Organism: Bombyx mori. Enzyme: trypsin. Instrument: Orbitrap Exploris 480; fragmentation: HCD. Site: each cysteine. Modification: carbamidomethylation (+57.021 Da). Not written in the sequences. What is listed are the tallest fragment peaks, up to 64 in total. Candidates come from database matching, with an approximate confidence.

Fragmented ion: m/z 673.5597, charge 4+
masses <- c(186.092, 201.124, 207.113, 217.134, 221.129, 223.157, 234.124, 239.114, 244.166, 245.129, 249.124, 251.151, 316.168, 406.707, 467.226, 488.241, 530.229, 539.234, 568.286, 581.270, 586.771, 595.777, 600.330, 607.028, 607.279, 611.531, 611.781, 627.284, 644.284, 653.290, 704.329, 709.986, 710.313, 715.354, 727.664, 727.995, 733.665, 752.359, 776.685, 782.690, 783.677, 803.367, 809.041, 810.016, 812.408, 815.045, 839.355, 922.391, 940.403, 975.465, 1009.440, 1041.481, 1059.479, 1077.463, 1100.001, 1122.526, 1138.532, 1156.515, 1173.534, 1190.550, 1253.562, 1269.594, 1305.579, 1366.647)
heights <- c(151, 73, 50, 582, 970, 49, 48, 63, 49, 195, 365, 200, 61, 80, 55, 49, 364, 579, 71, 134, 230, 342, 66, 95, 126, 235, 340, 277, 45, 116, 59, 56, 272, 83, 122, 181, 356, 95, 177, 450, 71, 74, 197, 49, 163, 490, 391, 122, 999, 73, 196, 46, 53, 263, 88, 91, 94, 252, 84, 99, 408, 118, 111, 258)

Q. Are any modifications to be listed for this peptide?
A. Yes. What should be reported: deamidation on N12.

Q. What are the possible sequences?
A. FTPFAQRPDYYN(+0.98)LHTEENYER (confidence 0.99)

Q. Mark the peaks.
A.
m/z 940.403: y7
m/z 221.129: a2
m/z 217.134: internal PF-CO
m/z 539.234: y8++
m/z 815.045: y19+++
m/z 782.690: y18+++
m/z 839.355: y6
m/z 249.124: b2
m/z 530.229: y8-H2O++
m/z 733.665: y17+++
m/z 595.777: y9++
m/z 611.781: y19++++ isotope
m/z 710.313: y5
m/z 1077.463: y8
m/z 611.531: y19++++
m/z 586.771: y9-H2O++
m/z 251.151: internal LH
m/z 245.129: internal PF
m/z 581.270: y4
m/z 922.391: y14++
m/z 653.290: y10++
m/z 1305.579: y10
m/z 1190.550: y9
m/z 1100.001: y17++
m/z 1173.534: y18++
m/z 600.330: internal PFAQR
m/z 239.114: internal HT
m/z 316.168: internal PFA
m/z 704.329: b17+++
m/z 709.986: y16+++
m/z 467.226: y3
m/z 223.157: internal LH-CO
m/z 644.284: y10-H2O++